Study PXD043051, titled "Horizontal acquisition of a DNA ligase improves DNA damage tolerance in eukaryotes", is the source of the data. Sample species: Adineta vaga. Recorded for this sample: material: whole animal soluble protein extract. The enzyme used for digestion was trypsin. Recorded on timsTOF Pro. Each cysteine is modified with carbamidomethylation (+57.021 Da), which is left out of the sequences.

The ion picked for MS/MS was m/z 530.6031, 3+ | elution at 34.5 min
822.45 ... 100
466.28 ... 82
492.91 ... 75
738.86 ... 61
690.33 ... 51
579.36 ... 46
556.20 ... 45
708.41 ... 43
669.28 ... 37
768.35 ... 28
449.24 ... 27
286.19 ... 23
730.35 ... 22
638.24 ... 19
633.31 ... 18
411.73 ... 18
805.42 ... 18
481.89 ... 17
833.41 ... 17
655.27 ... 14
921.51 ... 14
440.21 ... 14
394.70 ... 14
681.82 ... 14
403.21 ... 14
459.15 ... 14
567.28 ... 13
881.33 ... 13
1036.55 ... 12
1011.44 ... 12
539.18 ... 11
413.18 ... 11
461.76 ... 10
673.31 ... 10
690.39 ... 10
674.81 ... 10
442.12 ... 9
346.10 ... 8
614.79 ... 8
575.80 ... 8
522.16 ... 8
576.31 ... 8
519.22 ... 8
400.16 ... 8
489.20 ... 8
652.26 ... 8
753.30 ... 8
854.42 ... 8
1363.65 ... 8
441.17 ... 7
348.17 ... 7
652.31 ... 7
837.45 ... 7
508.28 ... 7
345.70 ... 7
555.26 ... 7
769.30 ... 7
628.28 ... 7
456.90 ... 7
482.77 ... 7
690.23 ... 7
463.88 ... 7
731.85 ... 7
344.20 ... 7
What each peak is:
y3 +YKR	466.28
y4 +I	579.36
y5 +E	708.41
y6 +N	822.45
y6++	411.73
y7 +V	921.51
y8 +D	1036.55
y9++ +N	575.80
y10++ +D	633.31
y11++ +N	690.33
y12++ +P	738.86
b4	440.21
b6 +ND	669.28
b7 +V	768.35
b9 +NE	1011.44
y2-NH3	286.19
y3-NH3	449.24
y5-H2O	690.39
y5-H2O++	345.70
y6-NH3	805.42
y6-NH3++	403.21
y9-NH3++	567.28
y11-NH3++	681.82
y12-NH3++	730.35
b6-NH3	652.26
int(PNDN)	441.17
int(NDND)	459.15
int(PNDND)	556.20
int(PNDNDV)	655.27
Ranking:
- LPNDNDVNEIYKR, 99%
Molecular formula: C68H108N20O24
Calculated mass: 1588.7845 Da
Precursor mass error: +1.8 ppm
Share of listed intensity explained: 67%
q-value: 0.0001
Measured neutral mass: 1588.787 Da